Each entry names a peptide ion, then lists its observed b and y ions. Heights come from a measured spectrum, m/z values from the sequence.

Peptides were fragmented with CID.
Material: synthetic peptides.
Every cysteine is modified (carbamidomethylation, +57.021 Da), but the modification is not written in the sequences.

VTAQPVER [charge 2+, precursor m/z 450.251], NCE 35
175.119 = 15 <y1>
201.123 = 35 <b2>
250.645 = 2 <y4++>
272.160 = 4 <b3>
304.162 = 4 <y2>
314.674 = 3 <y5++>
350.193 = 24 <y6++>
400.219 = 38 <b4>
400.717 = 20 <y7++>
403.230 = 4 <y3>
497.272 = 2 <b5>
500.283 = 91 <y4>
596.340 = 4 <b6>
628.341 = 31 <y5>
699.378 = 100 <y6>
725.383 = 12 <b7>
800.426 = 13 <y7>

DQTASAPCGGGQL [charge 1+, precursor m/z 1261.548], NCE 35
374.203 = 1 <y4>
416.178 = 1 <b4>
431.225 = 1 <y5>
503.210 = 1 <b5>
574.247 = 1 <b6>
591.255 = 1 <y6>
671.299 = 4 <b7>
688.308 = 100 <y7>
759.345 = 12 <y8>
831.330 = 1 <b8>
846.377 = 12 <y9>
888.352 = 1 <b9>
917.415 = 5 <y10>
945.373 = 2 <b10>
1002.395 = 2 <b11>
1018.462 = 7 <y11>
1130.453 = 12 <b12>
1146.521 = 1 <y12>

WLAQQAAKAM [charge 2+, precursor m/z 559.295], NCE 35
221.095 = 15 <y2>
246.136 = 1 <y5++>
300.171 = 23 <b2>
310.165 = 1 <y6++>
349.190 = 23 <y3>
371.208 = 10 <b3>
374.195 = 2 <y7++>
420.228 = 16 <y4>
449.251 = 22 <b8++>
466.255 = 4 <y9++>
484.769 = 100 <b9++>
491.265 = 17 <y5>
499.266 = 10 <b4>
619.323 = 7 <y6>
627.325 = 7 <b5>
698.362 = 10 <b6>
747.382 = 13 <y7>
769.399 = 34 <b7>
818.419 = 56 <y8>
897.494 = 36 <b8>
931.503 = 3 <y9>
968.531 = 30 <b9>

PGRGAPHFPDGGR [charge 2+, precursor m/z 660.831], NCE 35
232.140 = 1 <y2>
289.162 = 66 <y3>
311.183 = 5 <b3>
324.659 = 1 <y6++>
337.180 = 1 <b7++>
368.204 = 1 <b4>
393.188 = 1 <y7++>
404.189 = 1 <y4>
410.714 = 3 <b8++>
439.241 = 6 <b5>
459.241 = 1 <b9++>
477.233 = 1 <y9++>
501.242 = 10 <y5>
505.744 = 1 <y10++>
516.754 = 4 <b10++>
536.294 = 1 <b6>
545.265 = 3 <b11++>
573.776 = 3 <b12++>
612.305 = 7 <y12++>
648.310 = 7 <y6>
673.353 = 6 <b7>
785.369 = 2 <y7>
820.421 = 19 <b8>
882.422 = 14 <y8>
917.474 = 1 <b9>
953.459 = 2 <y9>
1010.480 = 15 <y10>
1032.501 = 100 <b10>
1089.522 = 1 <b11>
1146.544 = 3 <b12>
1166.581 = 1 <y11>
1223.603 = 1 <y12>

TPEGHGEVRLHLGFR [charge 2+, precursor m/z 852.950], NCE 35
322.187 = 2 <y2>
328.150 = 1 <b3>
354.651 = 1 <b7++>
379.209 = 5 <y3>
385.172 = 1 <b4>
404.185 = 1 <b8++>
482.236 = 1 <b9++>
492.293 = 7 <y4>
499.306 = 5 <y8++>
522.231 = 2 <b5>
592.338 = 7 <y10++>
607.307 = 3 <b11++>
629.352 = 12 <y5>
660.868 = 13 <y11++>
689.379 = 100 <y12++>
692.360 = 3 <b13++>
708.295 = 19 <b7>
742.436 = 15 <y6>
753.900 = 48 <y13++>
765.894 = 6 <b14++>
802.426 = 12 <y14++>
807.363 = 8 <b8>
898.537 = 2 <y7>
963.464 = 5 <b9>
997.605 = 23 <y8>
1076.548 = 4 <b10>
1126.648 = 1 <y9>
1183.669 = 3 <y10>
1213.607 = 6 <b11>
1320.728 = 1 <y11>
1326.691 = 4 <b12>
1377.750 = 1 <y12>
1383.713 = 1 <b13>
1506.792 = 1 <y13>
1530.781 = 9 <b14>

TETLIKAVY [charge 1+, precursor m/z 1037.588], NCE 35
332.145 = 1 <b3>
352.187 = 1 <y3>
445.229 = 5 <b4>
480.282 = 8 <y4>
558.313 = 14 <b5>
593.366 = 3 <y5>
686.408 = 4 <b6>
706.450 = 1 <y6>
757.445 = 40 <b7>
807.497 = 4 <y7>
856.514 = 100 <b8>
936.540 = 1 <y8>

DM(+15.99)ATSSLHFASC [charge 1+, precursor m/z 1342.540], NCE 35
435.154 = 1 <b4>
484.186 = 2 <y4>
522.186 = 1 <b5>
609.218 = 1 <b6>
621.245 = 55 <y5>
722.303 = 3 <b7>
734.329 = 11 <y6>
821.361 = 13 <y7>
859.361 = 56 <b8>
908.393 = 16 <y8>
1006.430 = 100 <b9>
1009.441 = 13 <y9>
1077.467 = 88 <b10>
1080.478 = 17 <y10>
1164.499 = 55 <b11>
1227.513 = 56 <y11>

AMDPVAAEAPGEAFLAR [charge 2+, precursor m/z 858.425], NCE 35
246.156 = 1 <y2>
318.112 = 2 <b3>
359.240 = 4 <y3>
415.165 = 2 <b4>
466.253 = 1 <y9++>
506.309 = 6 <y4>
514.233 = 13 <b5>
530.775 = 1 <y10++>
566.293 = 1 <y11++>
577.346 = 24 <y5>
585.270 = 31 <b6>
601.812 = 1 <y12++>
651.346 = 1 <y13++>
656.307 = 44 <b7>
699.872 = 94 <y14++>
706.388 = 3 <y6>
757.386 = 17 <y15++>
763.410 = 8 <y7>
785.350 = 66 <b8>
856.387 = 1 <b9>
860.462 = 7 <y8>
931.500 = 100 <y9>
953.440 = 3 <b10>
1010.461 = 2 <b11>
1060.542 = 75 <y10>
1131.579 = 67 <y11>
1139.504 = 6 <b12>
1202.616 = 39 <y12>
1210.541 = 5 <b13>
1301.685 = 3 <y13>
1357.609 = 4 <b14>
1398.738 = 4 <y14>
1470.693 = 4 <b15>
1513.765 = 1 <y15>
1541.730 = 4 <b16>

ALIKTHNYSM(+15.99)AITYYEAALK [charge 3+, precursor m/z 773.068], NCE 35
260.197 = 2 <y2>
266.160 = 1 <y5++>
298.213 = 3 <b3>
331.234 = 3 <y3>
332.711 = 2 <b6++>
389.732 = 5 <b7++>
402.271 = 7 <y4>
426.307 = 1 <b4>
429.224 = 1 <y7++>
471.264 = 5 <b8++>
479.748 = 2 <y8++>
514.780 = 2 <b9++>
527.355 = 3 <b5>
531.314 = 15 <y5>
536.290 = 2 <y9++>
571.808 = 2 <y10++>
588.298 = 17 <b10++>
623.816 = 38 <b11++>
645.326 = 9 <y11++>
664.414 = 8 <b6>
680.358 = 49 <b12++>
688.842 = 8 <y12++>
694.377 = 23 <y6>
730.882 = 22 <b13++>
778.457 = 2 <b7>
812.414 = 11 <b14++>
857.440 = 32 <y7>
895.925 = 8 <y15++>
941.520 = 34 <b8>
946.448 = 9 <y16++>
958.467 = 100 <b16++>
958.488 = 100 <y8>
993.985 = 2 <b17++>
1010.496 = 16 <y17++>
1028.552 = 5 <b9>
1029.504 = 9 <b18++>
1071.572 = 21 <y9>
1086.046 = 8 <b19++>
1123.580 = 1 <y19++>
1142.609 = 16 <y10>
1175.588 = 2 <b10>
1246.625 = 2 <b11>
1289.645 = 4 <y11>
1359.709 = 2 <b12>
1376.677 = 4 <y12>
1539.740 = 1 <y13>

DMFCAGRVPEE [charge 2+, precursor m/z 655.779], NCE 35
247.075 = 2 <b2>
277.103 = 2 <y2>
315.166 = 1 <y5++>
374.156 = 62 <y3>
379.196 = 1 <y7++>
394.143 = 3 <b3>
459.211 = 3 <y8++>
469.205 = 2 <b8++>
473.224 = 15 <y4>
517.731 = 7 <b9++>
532.745 = 24 <y9++>
554.174 = 7 <b4>
582.252 = 33 <b10++>
598.265 = 13 <y10++>
625.211 = 9 <b5>
629.325 = 4 <y5>
682.232 = 2 <b6>
686.347 = 16 <y6>
757.384 = 11 <y7>
838.333 = 19 <b7>
917.415 = 11 <y8>
937.402 = 100 <b8>
1034.455 = 2 <b9>
1064.483 = 3 <y9>
1163.497 = 6 <b10>
1195.523 = 1 <y10>